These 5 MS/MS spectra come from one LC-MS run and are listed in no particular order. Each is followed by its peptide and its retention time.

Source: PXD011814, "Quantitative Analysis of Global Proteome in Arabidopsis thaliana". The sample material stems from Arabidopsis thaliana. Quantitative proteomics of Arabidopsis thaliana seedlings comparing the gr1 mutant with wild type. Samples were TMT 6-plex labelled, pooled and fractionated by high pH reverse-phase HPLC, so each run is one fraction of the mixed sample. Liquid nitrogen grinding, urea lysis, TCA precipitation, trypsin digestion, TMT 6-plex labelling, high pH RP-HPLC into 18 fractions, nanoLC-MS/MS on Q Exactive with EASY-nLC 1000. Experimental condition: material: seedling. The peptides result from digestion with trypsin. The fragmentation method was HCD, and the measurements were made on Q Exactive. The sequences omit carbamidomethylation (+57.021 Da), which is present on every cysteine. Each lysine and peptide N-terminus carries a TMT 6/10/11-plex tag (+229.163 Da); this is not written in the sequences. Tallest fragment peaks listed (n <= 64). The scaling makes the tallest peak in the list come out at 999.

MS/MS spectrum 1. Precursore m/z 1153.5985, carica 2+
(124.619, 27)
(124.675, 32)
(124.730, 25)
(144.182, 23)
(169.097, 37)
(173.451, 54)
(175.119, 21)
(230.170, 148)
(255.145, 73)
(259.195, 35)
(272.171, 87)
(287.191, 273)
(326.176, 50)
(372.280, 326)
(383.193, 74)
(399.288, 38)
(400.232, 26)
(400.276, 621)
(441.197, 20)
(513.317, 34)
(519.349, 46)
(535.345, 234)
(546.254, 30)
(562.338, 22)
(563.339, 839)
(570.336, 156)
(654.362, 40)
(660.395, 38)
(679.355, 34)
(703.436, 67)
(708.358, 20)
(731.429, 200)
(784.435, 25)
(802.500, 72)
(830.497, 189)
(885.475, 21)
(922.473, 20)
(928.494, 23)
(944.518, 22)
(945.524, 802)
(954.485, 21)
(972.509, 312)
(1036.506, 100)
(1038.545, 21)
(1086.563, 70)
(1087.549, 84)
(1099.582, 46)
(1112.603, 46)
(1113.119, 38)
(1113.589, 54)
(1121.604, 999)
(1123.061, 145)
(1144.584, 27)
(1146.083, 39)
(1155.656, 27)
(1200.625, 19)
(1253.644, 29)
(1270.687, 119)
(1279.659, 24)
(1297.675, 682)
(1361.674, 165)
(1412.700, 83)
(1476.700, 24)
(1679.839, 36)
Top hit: GIYPAVDPLDSTSTM[Oxidation]LQPR
Reliability: 99%
Lower-ranked matches: none found
Peak labels:
y1	175.119
y2	272.171
y3	400.232
y4	513.317
y9	1036.506
y12	1361.674
y13	1476.700
b1	287.191
b2	400.276
b3	563.339
b4	660.395
b5	731.429
b6	830.497
b7	945.524
b9	1155.656
b10	1270.687
y2-17	255.145
y7-64	784.435
y8-64	885.475
y9-64	972.509
y11-64	1200.625
y12-64	1297.675
y13-64	1412.700
a1	259.195
a2	372.280
a3	535.345
a5	703.436
a6	802.500
p-64^2	1121.604
p-18^2	1144.584
int(PA)	169.097
int(PAVD)	383.193
int(DPLD)	441.197
cleaved tag	230.170
RT: 29.0 min

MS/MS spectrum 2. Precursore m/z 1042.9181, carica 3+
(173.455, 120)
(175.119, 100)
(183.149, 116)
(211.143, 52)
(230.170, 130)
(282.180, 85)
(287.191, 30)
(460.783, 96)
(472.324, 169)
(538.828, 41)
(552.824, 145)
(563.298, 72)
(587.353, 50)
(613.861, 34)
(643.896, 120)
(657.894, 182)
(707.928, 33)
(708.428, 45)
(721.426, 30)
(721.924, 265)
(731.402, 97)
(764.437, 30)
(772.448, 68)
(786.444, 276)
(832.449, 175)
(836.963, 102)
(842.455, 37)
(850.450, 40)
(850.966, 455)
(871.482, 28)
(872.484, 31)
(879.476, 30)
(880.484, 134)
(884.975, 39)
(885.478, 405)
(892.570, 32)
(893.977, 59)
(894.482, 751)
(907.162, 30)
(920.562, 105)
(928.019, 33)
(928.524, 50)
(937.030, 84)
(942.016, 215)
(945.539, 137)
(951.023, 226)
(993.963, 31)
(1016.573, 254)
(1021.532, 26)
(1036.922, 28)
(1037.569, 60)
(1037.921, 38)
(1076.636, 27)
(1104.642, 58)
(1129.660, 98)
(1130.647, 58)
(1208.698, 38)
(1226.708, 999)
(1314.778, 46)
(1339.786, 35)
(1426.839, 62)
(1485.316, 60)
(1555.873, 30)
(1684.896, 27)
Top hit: GFEKPSPIQEESIPIALTGSDILAR
Reliability: 99%
Lower-ranked matches: none found
Peak labels:
y1	175.119
y4	472.324
y5	587.353
y7	731.402
y8	832.449
y9	945.539
y10	1016.573
y11	1129.660
y12	1226.708
y12^2	613.861
y13	1339.786
y14	1426.839
y15	1555.873
y16	1684.896
b1	287.191
b3	563.298
b4	920.562
b4^2	460.783
b6	1104.642
b6^2	552.824
b8	1314.778
b8^2	657.894
b9^2	721.924
b10^2	786.444
b11^2	850.966
b12^2	894.482
b13^2	951.023
y12-18	1208.698
b11-17^2	842.455
b12-18^2	885.478
b13-18^2	942.016
a4	892.570
p-18^3	1036.922
int(PI-28)	183.149
int(PI)	211.143
int(PIA)	282.180
cleaved tag	230.170
RT: 32.5 min

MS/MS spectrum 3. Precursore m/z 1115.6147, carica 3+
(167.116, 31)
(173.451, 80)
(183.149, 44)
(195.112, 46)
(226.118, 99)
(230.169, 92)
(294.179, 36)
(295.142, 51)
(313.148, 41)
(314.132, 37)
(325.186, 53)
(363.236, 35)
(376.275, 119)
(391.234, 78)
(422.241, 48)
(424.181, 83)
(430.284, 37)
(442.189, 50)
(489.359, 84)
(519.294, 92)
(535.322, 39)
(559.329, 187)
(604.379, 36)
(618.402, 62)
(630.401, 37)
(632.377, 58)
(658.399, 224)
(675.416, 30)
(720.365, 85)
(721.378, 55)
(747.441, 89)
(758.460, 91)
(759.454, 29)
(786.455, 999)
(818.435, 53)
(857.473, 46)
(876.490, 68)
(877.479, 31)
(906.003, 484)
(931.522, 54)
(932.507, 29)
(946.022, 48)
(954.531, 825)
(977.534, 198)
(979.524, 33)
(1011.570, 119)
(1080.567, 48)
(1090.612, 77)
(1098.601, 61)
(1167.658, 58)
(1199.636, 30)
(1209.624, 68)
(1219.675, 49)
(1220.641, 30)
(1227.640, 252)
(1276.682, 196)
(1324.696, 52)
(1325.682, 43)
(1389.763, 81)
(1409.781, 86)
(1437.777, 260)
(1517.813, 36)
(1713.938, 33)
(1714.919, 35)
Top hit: SLEVQPQSEPLPPPVQLGEITEEELK
Reliability: 99%
Lower-ranked matches: none found
Peak labels:
y1	376.275
y2	489.359
y3	618.402
y4	747.441
y5	876.490
y6	977.534
y7	1090.612
y8	1219.675
y9	1276.682
y10	1389.763
y11	1517.813
y13	1713.938
y13^2	857.473
y14^2	906.003
y15^2	954.531
b2	430.284
b3	559.329
b4	658.399
b5	786.455
b7	1011.570
b8	1098.601
b9	1227.640
b10	1324.696
b11	1437.777
y15-17^2	946.022
b9-18	1209.624
a4	630.401
a5	758.460
a11	1409.781
int(PP-28)	167.116
int(PP)	195.112
int(QP)	226.118
int(PPV)	294.179
int(PQS-18)	295.142
int(PQS)	313.148
int(SEP)	314.132
int(VQP)	325.186
int(PPPV)	391.234
int(PPVQ)	422.241
int(PPPVQ)	519.294
int(PPVQL)	535.322
int(PPPVQL)	632.377
cleaved tag	230.169
RT: 34.3 min

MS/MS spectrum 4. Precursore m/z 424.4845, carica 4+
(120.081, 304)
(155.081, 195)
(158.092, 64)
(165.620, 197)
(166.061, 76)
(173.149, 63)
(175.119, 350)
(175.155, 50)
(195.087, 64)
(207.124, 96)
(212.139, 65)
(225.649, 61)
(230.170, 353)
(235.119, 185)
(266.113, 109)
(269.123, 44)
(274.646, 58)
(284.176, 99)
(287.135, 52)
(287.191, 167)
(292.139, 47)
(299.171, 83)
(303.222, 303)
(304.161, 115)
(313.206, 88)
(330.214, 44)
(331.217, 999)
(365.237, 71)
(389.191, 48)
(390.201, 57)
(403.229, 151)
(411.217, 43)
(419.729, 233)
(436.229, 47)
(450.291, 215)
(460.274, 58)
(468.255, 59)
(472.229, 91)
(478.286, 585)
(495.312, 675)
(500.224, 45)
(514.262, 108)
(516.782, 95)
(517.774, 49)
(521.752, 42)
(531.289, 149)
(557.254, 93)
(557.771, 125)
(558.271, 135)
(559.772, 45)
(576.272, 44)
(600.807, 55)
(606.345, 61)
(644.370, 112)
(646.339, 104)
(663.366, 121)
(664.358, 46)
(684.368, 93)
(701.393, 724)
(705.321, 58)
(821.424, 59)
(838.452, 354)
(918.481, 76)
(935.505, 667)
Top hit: TFQGPPHGIQVER
Reliability: 99%
Lower-ranked matches: none found
Peak labels:
y1	175.119
y2	304.161
y3	403.229
y4	531.289
y5	644.370
y6	701.393
y7	838.452
y7^2	419.729
y8	935.505
y8^2	468.255
y9^2	516.782
b1	331.217
b2	478.286
b3	606.345
b4	663.366
y1-17	158.092
y2-17	287.135
y4-17	514.262
y6-17	684.368
y7-17	821.424
y7-17^2	411.217
y8-17	918.481
y11-17^2	600.807
b2-18	460.274
b4-17	646.339
a1	303.222
a2	450.291
int(GP)	155.081
int(HG)	195.087
int(PH-28)	207.124
int(PH)	235.119
int(PHG)	292.139
int(GIQ)	299.171
int(GPPH)	389.191
int(HGIQ)	436.229
F immonium	120.081
cleaved tag	230.170
RT: 18.7 min

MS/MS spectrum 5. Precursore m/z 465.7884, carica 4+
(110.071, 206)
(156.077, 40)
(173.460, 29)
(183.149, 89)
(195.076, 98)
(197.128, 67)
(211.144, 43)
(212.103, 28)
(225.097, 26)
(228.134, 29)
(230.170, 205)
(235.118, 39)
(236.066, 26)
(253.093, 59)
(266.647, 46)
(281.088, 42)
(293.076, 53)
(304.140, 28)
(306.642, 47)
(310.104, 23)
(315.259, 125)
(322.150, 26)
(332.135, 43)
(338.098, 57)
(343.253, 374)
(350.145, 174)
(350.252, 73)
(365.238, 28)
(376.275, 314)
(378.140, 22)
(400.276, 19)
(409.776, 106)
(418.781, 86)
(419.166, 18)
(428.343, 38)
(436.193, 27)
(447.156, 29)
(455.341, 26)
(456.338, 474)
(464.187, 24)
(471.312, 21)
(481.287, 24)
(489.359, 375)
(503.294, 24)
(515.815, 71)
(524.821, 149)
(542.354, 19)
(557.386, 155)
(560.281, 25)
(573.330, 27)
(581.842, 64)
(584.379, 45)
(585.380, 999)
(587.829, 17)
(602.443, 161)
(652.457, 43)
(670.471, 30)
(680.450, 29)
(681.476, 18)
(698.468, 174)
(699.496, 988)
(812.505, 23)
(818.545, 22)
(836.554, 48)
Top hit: ILEINPDHPIIK
Reliability: 99%
Lower-ranked matches: none found
Peak labels:
y1	376.275
y2	489.359
y3	602.443
y4	699.496
y4^2	350.252
y5	836.554
y5^2	418.781
y7^2	524.821
y8^2	581.842
b1	343.253
b2	456.338
b3	585.380
b4	698.468
b5	812.505
y7-18^2	515.815
y8-17^2	573.330
b4-18	680.450
a1	315.259
a2	428.343
a3	557.386
a4	670.471
int(PI-28)	183.149
int(PI)	211.144
int(NP)	212.103
int(DH-28)	225.097
int(IN)	228.134
int(HP)	235.118
int(DH)	253.093
int(PDH)	350.145
int(NPDH)	464.187
int(PDHPI)	560.281
H immonium	110.071
cleaved tag	230.170
RT: 28.0 min